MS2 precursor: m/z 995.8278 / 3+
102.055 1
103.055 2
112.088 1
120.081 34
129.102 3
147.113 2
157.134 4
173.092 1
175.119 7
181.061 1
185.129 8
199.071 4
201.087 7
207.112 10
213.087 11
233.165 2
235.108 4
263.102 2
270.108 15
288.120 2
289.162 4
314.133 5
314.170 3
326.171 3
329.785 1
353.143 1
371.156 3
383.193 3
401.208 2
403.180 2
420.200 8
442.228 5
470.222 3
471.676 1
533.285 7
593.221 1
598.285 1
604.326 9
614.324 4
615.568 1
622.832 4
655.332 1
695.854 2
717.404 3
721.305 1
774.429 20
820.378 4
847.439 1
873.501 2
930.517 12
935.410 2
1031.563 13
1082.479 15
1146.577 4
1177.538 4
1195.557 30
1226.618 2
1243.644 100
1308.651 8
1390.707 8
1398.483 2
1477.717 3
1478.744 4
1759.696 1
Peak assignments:
- 1243.644: y12
- 120.081: imm(F)
- 1195.557: b10
- 774.429: y7
- 1082.479: b9
- 270.108: internal AES-H2O
- 1031.563: y10
- 930.517: y9
- 213.087: internal PD
- 207.112: a2
- 604.326: y5
- 1390.707: y13
- 185.129: internal IA
- 420.200: y3
- 1308.651: b11
- 201.087: internal AE
- 175.119: y1
- 533.285: y4
- 314.133: internal PDT
- 820.378: b7
- 235.108: b2
- 289.162: y2
- 157.134: internal IA-CO
- 1146.577: y11
- 1177.538: b10-H2O
- 717.404: y6
- 371.156: internal PDTG
- 470.222: internal PDTGV
- 314.170: internal IAE
- 263.102: internal FD
- 288.120: internal AES
- 695.854: y13 2+
- 935.410: b8
- 873.501: y8
- 1226.618: y12-NH3
- 403.180: y3-NH3
- 593.221: b5
- 721.305: b6
- 598.285: b10 2+
- 173.092: internal AE-CO
- 112.088: imm(R-NH3)
- 102.055: imm(E)
Sequence: SFDENKVDFIIAESFPDTGVGLAIMNR
Conf.: 0.99
Elemental formula: C133H205N33O43S
Explained intensity: 88%
Cleavages seen: 21 of 26
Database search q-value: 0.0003
From protein: Threonylcarbamoyl-AMP synthase (ywlC, P39153)
Residues: 309-335
Measured neutral mass: 2984.462 Da
Order not shown by the fragments: S1-F2, D3-N5, A12-S14

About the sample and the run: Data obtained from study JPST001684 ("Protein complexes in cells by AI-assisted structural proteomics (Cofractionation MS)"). Source organism: Bacillus subtilis subsp. subtilis str. 168. Conditions of this sample: strain: 168. Proteins were digested with trypsin. The instrument in this experiment was Q Exactive.